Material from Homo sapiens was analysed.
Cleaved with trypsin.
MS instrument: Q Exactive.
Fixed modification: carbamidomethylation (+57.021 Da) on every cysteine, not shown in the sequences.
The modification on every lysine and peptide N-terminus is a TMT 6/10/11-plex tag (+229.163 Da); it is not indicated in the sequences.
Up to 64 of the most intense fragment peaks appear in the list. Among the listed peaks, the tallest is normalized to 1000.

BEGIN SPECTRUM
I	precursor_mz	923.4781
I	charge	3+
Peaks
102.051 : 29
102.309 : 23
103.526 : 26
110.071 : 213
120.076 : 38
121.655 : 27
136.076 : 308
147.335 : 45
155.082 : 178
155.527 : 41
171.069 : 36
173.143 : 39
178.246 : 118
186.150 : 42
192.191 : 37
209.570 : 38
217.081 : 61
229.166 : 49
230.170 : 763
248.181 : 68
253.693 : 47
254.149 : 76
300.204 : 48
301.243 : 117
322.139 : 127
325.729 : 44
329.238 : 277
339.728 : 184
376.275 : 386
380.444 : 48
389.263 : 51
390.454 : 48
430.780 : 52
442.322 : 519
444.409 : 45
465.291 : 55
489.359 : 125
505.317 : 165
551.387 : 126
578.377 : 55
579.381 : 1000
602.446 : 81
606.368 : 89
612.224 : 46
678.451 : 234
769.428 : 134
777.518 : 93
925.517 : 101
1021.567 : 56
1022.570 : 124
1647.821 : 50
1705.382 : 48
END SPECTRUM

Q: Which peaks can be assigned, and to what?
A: {"376.275": "y1 +K", "505.317": "y2 +E", "606.368": "y3 +T", "769.428": "y4 +Y", "925.517": "y6 +GV", "1022.570": "y7 +P", "329.238": "b1 +V", "442.322": "b2 +I", "579.381": "b3 +H", "678.451": "b4 +V", "339.728": "b4^2+", "777.518": "b5 +V", "389.263": "b5^2+", "430.780": "b6-H2O^2+", "301.243": "a1", "551.387": "a3", "155.082": "PG internal", "217.081": "SE internal", "254.149": "PGV internal", "110.071": "H immonium", "136.076": "Y immonium", "230.170": "cleaved tag"}

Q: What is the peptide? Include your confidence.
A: VIHVVTSEMDNYEPGVYTEK
Match probability: 99%

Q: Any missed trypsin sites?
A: None were missed.

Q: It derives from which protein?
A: Catenin alpha-1 (CTNNA1, P35221), residues 552 to 571.